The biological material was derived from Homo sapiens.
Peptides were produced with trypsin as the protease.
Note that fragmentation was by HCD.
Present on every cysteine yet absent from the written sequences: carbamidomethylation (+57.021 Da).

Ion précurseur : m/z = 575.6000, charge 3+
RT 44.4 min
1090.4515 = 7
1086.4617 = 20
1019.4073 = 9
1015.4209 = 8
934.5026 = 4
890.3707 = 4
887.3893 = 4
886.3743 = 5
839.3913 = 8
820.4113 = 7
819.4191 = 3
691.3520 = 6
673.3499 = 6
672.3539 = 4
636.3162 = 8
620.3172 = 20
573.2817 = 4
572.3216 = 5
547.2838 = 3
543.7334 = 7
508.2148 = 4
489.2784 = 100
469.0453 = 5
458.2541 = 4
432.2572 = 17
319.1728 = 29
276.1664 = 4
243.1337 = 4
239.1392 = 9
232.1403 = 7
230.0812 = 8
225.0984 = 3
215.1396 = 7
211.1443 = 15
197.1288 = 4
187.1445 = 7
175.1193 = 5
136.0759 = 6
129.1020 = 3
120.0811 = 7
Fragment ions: 175.1193 = y_1; 232.1403 = y_2; 319.1728 = y_3; 432.2572 = y_4; 489.2784 = y_5; 620.3172 = y_6; 691.3520 = y_7; 673.3499 = y_7-H2O; 225.0984 = int. SH; 136.0759 = immonium Y
Match: (+43.01)-TLMSHYEEAMGLSGR (highly likely)
Calculated mass: 1723.7658 Da | Precursor error: +7.2 ppm | Share of listed intensity explained: 51% | Cleavages seen: 7 of 14 | Taxon: Homo sapiens | Precursor neutral mass: 1723.778 Da